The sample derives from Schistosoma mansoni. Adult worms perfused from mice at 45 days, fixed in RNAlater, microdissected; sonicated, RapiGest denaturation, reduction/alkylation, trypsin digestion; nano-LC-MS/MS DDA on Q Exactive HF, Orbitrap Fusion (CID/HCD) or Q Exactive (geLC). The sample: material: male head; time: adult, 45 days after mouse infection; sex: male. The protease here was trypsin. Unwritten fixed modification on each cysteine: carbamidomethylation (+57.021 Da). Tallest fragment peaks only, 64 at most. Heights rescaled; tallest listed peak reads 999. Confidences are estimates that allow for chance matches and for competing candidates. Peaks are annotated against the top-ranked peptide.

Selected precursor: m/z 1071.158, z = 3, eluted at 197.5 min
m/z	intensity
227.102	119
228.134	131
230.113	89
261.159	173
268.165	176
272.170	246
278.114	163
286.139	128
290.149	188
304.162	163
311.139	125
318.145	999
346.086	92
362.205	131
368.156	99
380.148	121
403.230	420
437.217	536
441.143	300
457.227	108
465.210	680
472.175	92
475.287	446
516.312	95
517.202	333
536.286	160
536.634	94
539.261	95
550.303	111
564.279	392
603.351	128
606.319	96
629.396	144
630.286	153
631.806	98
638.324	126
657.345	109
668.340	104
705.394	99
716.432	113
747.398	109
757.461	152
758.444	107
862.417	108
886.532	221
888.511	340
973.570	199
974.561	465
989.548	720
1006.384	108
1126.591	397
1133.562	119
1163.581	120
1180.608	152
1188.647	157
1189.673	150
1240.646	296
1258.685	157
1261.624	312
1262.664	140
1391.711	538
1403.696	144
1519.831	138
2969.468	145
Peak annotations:
* 304.16 = y2
* 403.23 = y3
* 516.31 = y4
* 629.40 = y5
* 757.46 = y6
* 888.51 = y7
* 989.55 = y8
* 1126.59 = y9
* 1240.65 = y10
* 1403.70 = y11
* 268.17 = b3
* 318.15 = internal PGY
* 346.09 = internal DDD
* 465.21 = internal PGYF
* 564.28 = internal PGYFV
Peptide matches:
#1 IPGYFVYTDLFDDDM[Oxidation]YNHTMQLLVER: 90%
Modifications: oxidation on M15; Backbone bonds with an ion: 11 of 25; Species: Schistosoma mansoni; Order taken from the database: I1-G3, Y4-M15, E25-R26